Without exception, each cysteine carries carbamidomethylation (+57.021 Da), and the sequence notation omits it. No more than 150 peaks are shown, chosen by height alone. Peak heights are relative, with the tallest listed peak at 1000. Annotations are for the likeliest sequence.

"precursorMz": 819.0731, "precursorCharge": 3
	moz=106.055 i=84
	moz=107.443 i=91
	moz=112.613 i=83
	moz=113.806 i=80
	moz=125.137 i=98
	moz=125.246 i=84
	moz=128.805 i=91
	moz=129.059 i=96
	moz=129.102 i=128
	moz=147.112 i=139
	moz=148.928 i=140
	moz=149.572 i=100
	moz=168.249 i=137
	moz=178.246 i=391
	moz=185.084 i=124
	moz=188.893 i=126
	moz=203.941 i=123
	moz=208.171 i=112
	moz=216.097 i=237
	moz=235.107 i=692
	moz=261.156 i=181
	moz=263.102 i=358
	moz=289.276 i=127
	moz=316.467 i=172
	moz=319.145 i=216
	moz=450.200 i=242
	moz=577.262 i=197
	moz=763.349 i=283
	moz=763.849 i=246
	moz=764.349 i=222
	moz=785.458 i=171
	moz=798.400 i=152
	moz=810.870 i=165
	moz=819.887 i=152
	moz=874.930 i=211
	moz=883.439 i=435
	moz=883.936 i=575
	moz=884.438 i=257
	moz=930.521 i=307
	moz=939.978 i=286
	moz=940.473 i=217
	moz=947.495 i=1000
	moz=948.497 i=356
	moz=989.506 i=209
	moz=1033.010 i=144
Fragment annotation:
- 147.112: y1 +K
- 261.156: y2 +N
- 930.521: y9
- 883.439: y17++
- 939.978: y18++ +I
- 989.506: y19++ +V
- 263.102: b2 +DF
- 577.262: b5 +SQV
- 129.102: y1-H2O
- 874.930: y17-NH3++
- 235.107: a2
- 883.936: y17++ isotope
- 884.438: y17++ 2nd isotope
- 940.473: y18++ isotope
Interpretation: DFSQVIPSNIGLTDPTTSGLINK, carrying a potassium ion in place of a proton (+37.956 Da) at an undetermined site - tentative
Observed mass: 2454.197 Da

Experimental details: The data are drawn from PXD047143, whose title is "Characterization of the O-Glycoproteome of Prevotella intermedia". This sample is of Prevotella intermedia ATCC 25611 = DSM 20706 origin. Sample conditions: strain: ATCC 25611. Protease used: trypsin. Acquired on Orbitrap Fusion Lumos.